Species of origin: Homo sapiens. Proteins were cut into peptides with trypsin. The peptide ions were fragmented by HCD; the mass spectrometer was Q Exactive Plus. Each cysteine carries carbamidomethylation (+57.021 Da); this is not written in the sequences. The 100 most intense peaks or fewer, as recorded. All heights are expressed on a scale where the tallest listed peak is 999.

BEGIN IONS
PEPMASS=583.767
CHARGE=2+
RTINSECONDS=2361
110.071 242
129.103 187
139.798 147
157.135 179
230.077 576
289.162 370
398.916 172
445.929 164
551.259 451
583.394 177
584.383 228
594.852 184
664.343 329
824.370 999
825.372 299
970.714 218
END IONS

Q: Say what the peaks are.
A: 289.162 [y3 +GGR], 551.259 [y5 +FN(deam)], 664.343 [y6 +I], 824.370 [y7 +C], 230.077 [b3 +DGG], 825.372 [y7 13C]

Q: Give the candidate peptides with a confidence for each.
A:
- DGGICIFN(deam)GGR	0.98

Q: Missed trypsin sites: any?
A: No, none.

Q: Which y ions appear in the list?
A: y3, y5, y6 and y7.